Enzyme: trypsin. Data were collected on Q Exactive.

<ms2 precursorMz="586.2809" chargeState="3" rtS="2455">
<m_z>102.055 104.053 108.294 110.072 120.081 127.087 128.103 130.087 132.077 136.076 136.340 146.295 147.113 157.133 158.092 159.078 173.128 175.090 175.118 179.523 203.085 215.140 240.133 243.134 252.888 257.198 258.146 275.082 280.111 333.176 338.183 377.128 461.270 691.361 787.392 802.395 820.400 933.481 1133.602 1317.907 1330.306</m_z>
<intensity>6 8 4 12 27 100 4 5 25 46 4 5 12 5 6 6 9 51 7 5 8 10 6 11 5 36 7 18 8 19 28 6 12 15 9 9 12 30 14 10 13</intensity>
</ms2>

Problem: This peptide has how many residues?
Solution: A total of 15 residues.

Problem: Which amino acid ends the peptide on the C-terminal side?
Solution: It is lysine (K).

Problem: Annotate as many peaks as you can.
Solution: 147.113 -> y1 | 333.176 -> y3 | 461.270 -> y4 | 691.361 -> y6 | 820.400 -> y7 | 933.481 -> y8 | 1133.602 -> y10 | 203.085 -> b2 | 130.087 -> y1-NH3 | 258.146 -> y2-H2O | 802.395 -> y7-H2O | 175.090 -> a2 | 102.055 -> Imm-E | 104.053 -> Imm-M | 120.081 -> Imm-F

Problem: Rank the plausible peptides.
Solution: AMNC(+57.02)FSILETEKGEK
P(correct): 0.99

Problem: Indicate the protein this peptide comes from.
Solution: Phosphoribosyl transferase (TPE_1884, S6A0T5, Treponema pedis), residues 33 to 47.

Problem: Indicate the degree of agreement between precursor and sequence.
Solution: Referenced to the computed m/z of 586.2797, the error is +2.1 ppm.

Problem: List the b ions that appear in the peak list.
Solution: b2.

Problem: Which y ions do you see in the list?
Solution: y1, y3, y4, y6, y7, y8 and y10.